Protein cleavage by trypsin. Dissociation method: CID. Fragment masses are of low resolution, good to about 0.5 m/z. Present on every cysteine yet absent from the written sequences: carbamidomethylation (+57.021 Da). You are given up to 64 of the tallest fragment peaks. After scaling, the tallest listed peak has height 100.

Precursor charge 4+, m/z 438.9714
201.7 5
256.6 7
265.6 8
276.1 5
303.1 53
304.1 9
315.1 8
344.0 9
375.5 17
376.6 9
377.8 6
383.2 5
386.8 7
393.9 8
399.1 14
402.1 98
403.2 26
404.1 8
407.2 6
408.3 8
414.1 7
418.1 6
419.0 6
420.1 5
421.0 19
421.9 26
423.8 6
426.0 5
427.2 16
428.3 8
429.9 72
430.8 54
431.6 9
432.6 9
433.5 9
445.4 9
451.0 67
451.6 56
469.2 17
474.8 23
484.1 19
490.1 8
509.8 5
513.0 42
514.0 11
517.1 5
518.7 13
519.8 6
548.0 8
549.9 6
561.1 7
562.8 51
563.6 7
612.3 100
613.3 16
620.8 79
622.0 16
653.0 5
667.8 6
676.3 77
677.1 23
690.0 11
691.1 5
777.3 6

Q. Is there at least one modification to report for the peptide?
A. No, none to report.

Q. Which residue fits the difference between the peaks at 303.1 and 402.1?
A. Here the gap is 99.0, a match for valine (V) with its residue mass of 99.1.

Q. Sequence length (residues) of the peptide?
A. Length: 15 residues.

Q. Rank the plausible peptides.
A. AQNKEDSHVDVQVQR
Certainty: 99%

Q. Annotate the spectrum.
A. {"y2": 303.1, "y3": 402.1, "y3 isotope": 403.2, "b12^3+": 451.6, "y13^3+": 518.7, "b10^2+": 562.8, "b11^2+": 612.3, "b12^2+": 676.3, "y13^2+": 777.3}